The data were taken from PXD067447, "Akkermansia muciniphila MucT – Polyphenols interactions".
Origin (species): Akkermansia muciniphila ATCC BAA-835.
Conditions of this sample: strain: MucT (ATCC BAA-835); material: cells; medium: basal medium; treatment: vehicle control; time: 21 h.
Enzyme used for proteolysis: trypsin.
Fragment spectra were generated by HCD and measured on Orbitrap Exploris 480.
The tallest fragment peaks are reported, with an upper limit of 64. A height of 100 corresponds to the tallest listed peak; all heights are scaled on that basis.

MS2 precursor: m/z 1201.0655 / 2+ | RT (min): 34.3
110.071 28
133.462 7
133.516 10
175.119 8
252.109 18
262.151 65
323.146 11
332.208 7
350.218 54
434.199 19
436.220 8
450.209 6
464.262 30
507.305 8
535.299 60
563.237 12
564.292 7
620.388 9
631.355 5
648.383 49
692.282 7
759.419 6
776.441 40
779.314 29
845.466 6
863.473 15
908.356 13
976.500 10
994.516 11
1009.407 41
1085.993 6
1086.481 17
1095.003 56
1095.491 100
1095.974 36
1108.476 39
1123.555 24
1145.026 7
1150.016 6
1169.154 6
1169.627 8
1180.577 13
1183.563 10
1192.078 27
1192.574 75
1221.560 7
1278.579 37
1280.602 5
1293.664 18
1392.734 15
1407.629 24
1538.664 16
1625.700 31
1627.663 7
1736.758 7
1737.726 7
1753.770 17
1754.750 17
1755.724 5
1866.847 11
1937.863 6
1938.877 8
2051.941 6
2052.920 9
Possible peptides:
- LVHNALQSMEGIVTESEEGDSR (99%)
Mods: none | Calculated monoisotopic mass: 2400.1227 Da | Intensity explained: 65% | Backbone bonds with an ion: 18 of 21 | Protein: KH domain-containing protein (CXT95_09190, A0A2N8HZ16) | Organism: Akkermansia muciniphila
Ions assigned:
110.071 28 immonium H
133.462 7 ?
133.516 10 ?
175.119 8 y1
252.109 18 HN internal
262.151 65 y2
323.146 11 HNA internal
332.208 7 b3-H2O
350.218 54 b3
434.199 19 y4
436.220 8 ?
450.209 6 ?
464.262 30 b4
507.305 8 a5
535.299 60 b5
563.237 12 y5
564.292 7 ?
620.388 9 a6
631.355 5 b6-NH3
648.383 49 b6
692.282 7 y6
759.419 6 b7-NH3
776.441 40 b7
779.314 29 y7
845.466 6 b8-H2O
863.473 15 b8
908.356 13 y8
976.500 10 b9-H2O
994.516 11 b9
1009.407 41 y9
1085.993 6 y20-H2O++
1086.481 17 y20-NH3++
1095.003 56 ?
1095.491 100 ?
1095.974 36 ?
1108.476 39 y10
1123.555 24 b10
1145.026 7 ?
1150.016 6 ?
1169.154 6 ?
1169.627 8 ?
1180.577 13 b11
1183.563 10 ?
1192.078 27 ?
1192.574 75 ?
1221.560 7 y11
1278.579 37 y12
1280.602 5 ?
1293.664 18 b12
1392.734 15 b13
1407.629 24 y13
1538.664 16 y14
1625.700 31 y15
1627.663 7 ?
1736.758 7 ?
1737.726 7 ?
1753.770 17 ?
1754.750 17 ?
1755.724 5 ?
1866.847 11 y17
1937.863 6 y18
1938.877 8 y18 13C
2051.941 6 ?
2052.920 9 ?